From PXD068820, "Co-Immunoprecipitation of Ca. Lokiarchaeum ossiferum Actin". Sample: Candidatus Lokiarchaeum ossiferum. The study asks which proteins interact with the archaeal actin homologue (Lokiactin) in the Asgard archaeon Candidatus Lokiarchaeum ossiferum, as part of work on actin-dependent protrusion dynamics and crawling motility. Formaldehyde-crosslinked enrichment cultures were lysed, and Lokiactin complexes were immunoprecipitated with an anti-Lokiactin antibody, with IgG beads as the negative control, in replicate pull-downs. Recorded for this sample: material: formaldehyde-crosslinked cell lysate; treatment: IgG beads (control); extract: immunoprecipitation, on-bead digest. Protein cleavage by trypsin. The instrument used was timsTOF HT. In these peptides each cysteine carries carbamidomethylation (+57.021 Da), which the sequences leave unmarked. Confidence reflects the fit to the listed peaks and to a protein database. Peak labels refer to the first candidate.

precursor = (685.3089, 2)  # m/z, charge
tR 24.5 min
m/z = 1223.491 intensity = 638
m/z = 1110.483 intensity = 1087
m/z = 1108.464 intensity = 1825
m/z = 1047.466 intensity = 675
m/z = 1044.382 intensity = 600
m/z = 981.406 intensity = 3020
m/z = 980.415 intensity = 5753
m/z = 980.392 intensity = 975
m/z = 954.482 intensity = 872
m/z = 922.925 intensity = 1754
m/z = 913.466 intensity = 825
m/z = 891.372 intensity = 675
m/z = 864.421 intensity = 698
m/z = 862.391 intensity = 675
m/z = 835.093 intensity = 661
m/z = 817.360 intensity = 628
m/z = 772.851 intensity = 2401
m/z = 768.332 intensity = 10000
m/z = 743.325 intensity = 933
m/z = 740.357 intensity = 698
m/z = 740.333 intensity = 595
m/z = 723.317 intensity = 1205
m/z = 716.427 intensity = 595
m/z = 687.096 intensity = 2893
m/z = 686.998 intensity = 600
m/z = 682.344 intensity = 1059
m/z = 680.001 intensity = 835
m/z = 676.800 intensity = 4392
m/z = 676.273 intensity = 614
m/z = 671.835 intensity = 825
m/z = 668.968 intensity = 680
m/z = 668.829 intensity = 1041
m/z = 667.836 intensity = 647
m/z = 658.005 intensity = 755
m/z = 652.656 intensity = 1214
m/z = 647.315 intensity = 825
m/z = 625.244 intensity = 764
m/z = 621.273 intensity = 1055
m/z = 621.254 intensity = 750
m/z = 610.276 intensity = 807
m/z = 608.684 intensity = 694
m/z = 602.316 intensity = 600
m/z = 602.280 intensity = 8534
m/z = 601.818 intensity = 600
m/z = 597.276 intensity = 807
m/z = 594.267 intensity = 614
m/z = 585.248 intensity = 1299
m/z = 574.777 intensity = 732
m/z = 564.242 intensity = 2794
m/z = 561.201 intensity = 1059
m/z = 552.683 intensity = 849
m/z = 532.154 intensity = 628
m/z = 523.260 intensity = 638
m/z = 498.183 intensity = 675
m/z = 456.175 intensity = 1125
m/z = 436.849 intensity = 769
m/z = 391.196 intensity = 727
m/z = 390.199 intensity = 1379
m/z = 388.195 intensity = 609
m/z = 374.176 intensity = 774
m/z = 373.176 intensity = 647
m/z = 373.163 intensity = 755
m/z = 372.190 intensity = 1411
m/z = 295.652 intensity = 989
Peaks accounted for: 390.20 y3, 602.28 y5, 564.24 b4, 621.25 b5, 768.33 b6, 980.42 b8, 1108.46 b9, 1223.49 b10, 372.19 y3-H2O, 373.18 y3-NH3, 585.25 y5-NH3, 740.33 a6, 676.80 precursor-NH3++, 456.18 int. PDQD
Top hit: RDYEGFPDQDK
P(correct): 99%
Mass error: +6.3 ppm; Intensity explained: 47%; Backbone bonds with an ion: 6 of 10; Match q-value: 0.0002; Stretches of unproven order: R1-E4, P7-D8